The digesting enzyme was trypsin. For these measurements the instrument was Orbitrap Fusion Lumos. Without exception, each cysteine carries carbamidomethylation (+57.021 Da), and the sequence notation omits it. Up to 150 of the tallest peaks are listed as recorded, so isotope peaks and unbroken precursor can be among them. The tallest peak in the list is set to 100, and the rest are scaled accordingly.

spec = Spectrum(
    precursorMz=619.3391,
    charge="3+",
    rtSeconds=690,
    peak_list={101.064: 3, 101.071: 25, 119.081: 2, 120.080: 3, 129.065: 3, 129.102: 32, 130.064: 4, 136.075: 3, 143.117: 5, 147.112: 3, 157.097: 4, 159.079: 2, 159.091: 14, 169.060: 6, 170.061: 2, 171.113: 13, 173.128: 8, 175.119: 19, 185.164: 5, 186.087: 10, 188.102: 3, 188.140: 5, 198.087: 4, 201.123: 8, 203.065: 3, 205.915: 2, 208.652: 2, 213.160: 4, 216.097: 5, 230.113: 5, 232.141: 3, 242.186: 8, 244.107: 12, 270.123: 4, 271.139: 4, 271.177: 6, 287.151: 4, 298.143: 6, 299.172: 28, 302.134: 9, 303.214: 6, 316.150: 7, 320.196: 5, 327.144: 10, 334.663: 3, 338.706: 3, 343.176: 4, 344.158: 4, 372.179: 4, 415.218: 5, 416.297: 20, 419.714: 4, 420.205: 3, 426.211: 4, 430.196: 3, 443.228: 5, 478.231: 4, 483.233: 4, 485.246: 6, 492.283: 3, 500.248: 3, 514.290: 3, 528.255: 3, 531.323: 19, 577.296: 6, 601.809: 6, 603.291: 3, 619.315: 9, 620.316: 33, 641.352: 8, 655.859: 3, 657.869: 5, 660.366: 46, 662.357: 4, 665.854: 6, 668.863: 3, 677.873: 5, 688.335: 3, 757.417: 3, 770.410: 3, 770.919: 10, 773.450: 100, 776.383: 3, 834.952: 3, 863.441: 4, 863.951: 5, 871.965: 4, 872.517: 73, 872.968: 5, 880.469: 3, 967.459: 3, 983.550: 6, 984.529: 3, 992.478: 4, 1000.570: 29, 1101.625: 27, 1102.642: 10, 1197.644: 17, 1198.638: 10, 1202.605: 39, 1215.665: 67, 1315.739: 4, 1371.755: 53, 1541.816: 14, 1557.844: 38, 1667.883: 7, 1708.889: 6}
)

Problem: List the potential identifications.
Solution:
#1 IGQWGVNTQVLEDIKR, 99%

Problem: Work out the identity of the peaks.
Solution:
ion	m/z
y1	175.119
y2	303.214
y3	416.297
y3(2+)	208.652
y4	531.323
y5	660.366
y6	773.450
y7	872.517
y8	1000.570
y9	1101.625
y10	1215.665
y11(2+)	657.869
y12	1371.755
y13	1557.844
y15(2+)	871.965
b2	171.113
b3	299.172
b4	485.246
y4-17	514.290
y8-17	983.550
y8-17(2+)	492.283
y10-18	1197.644
y12-17(2+)	677.873
y13-18(2+)	770.410
y14-18	1667.883
y15-17(2+)	863.441
b9-17	967.459
a2	143.117
a3	271.177
int. GV-28	129.102
int. GV	157.097
int. VL-28	185.164
int. GQ	186.087
int. NT-28	188.102
int. NT-18	198.087
int. VL	213.160
int. NT	216.097
int. TQ	230.113
int. IK	242.186
int. WG	244.107
int. GVN	271.139
int. WGV	343.176
int. NTQ	344.158
Q immonium	101.071
W immonium	159.091
y15-17(2+) 13C	863.951
y10-18 13C	1198.638

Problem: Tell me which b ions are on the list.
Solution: b2, b3 and b4.

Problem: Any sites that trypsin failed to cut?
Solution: 1 (after K15).

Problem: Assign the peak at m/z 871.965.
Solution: The peak at m/z 871.965 is assigned to y15(2+), which represents the last 15 residues (GQWGVNTQVLEDIKR), charge 2+.

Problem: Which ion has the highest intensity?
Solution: m/z 773.450 corresponds to y6, i.e. the last 6 residues (LEDIKR), charge 1+.